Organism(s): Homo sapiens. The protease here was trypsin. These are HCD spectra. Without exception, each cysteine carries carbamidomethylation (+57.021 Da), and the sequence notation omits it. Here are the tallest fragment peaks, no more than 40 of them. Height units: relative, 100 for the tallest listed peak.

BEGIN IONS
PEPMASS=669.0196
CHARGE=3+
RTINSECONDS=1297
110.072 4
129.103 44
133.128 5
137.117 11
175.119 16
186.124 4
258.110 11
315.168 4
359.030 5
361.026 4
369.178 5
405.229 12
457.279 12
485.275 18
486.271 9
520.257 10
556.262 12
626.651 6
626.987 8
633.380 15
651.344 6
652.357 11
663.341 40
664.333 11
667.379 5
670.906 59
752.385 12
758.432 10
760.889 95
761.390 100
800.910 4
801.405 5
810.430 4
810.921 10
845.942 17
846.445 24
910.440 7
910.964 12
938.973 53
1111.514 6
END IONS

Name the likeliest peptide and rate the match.
KGEAVPFKNKDRDDMVR [99%]

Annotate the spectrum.
175.119 = y1, 186.124 = b2, 258.110 = GEA internal, 315.168 = b3, 369.178 = b4-NH3, 405.229 = y3, 457.279 = a5, 485.275 = b5, 486.271 = b9 2+, 520.257 = y4, 663.341 = prec-NH3 3+, 760.889 = y12 2+, 761.390 = y12 2+ 13C, 800.910 = b14 2+, 801.405 = b14 2+ 13C, 810.430 = y13 2+, 845.942 = y14 2+, 846.445 = y14 2+ 13C, 938.973 = y16 2+

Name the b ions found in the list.
b2, b3, b5, b9 and b14.

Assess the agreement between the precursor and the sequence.
Expected m/z 669.0143; deviation +7.9 ppm.

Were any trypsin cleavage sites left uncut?
n = 4; after K1, K8, K10 and R12.